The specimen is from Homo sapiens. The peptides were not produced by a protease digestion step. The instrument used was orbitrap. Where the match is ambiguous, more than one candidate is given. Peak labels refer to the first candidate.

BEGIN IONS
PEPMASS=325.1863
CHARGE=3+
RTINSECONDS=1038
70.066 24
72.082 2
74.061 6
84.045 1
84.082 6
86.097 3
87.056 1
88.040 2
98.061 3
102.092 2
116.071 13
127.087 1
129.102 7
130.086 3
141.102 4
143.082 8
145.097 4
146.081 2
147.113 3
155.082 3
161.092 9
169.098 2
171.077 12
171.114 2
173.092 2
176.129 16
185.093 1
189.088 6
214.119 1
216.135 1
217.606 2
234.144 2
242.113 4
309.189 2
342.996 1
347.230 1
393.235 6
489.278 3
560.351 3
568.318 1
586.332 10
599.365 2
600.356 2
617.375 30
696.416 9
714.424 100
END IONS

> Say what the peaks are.
714.424 -> y7+, 617.375 -> y6+, 70.066 -> imm. P, 171.077 -> b2-H2O+, 161.092 -> a2+, 696.416 -> y7-H2O+, 129.102 -> y1-H2O+, 84.082 -> imm. K-NH3, 74.061 -> y1++, 189.088 -> b2+, 393.235 -> y8++, 141.102 -> internal-AP-CO, 145.097 -> internal-TA-CO, 242.113 -> b3-H2O+, 147.113 -> y1+, 560.351 -> y5+, 155.082 -> internal-PG, 86.097 -> imm. L/I, 130.086 -> y1-NH3+, 600.356 -> y6-NH3+, 234.144 -> y2+, 309.189 -> y6++, 173.092 -> internal-TA, 599.365 -> y6-H2O+, 169.098 -> internal-AP, 568.318 -> internal-PGGRLS, 347.230 -> y3+, 127.087 -> internal-PG-CO, 216.135 -> y2-H2O+

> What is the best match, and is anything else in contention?
STAPGGRLSK - 99%